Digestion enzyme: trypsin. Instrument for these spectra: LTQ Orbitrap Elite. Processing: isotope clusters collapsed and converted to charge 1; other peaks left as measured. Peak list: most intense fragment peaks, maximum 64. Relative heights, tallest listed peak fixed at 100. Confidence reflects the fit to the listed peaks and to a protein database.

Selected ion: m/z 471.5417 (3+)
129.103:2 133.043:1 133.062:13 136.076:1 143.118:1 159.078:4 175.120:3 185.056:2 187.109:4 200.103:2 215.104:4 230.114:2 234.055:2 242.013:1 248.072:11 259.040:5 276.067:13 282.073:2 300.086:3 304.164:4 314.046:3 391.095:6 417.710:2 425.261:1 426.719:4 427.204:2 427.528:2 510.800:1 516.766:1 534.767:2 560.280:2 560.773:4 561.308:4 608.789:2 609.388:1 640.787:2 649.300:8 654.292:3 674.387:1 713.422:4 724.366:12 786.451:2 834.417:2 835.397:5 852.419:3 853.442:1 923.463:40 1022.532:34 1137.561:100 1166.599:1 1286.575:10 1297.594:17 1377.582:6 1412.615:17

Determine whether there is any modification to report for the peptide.
Yes: carbamidomethylation on C2.

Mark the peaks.
175.12 y1; 304.16 y2; 561.31 y4; 724.37 y5; 852.42 y6; 426.72 y6²⁺; 923.46 y7; 1022.53 y8; 1137.56 y9; 1297.59 y10; 649.30 y10²⁺; 276.07 b2; 391.10 b3; 834.42 y6-H2O; 835.40 y6-NH3; 417.71 y6-H2O²⁺; 560.28 y9-H2O²⁺; 560.77 y9-NH3²⁺; 640.79 y10-NH3²⁺; 248.07 a2; 1412.62 prec; 187.11 int DV-CO; 200.10 int AQ; 215.10 int DV; 133.04 immonium C(cam); 136.08 immonium Y

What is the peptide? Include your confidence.
DC(cam)DVAQYKEER
Est. probability: 99%
Other possibilities: none close

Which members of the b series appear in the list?
b2 and b3.

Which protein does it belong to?
Elongation factor 1 alpha-like protein (C1K9U9), residues 154 to 164.

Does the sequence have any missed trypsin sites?
Cleavage did not occur after K8; the total is 1.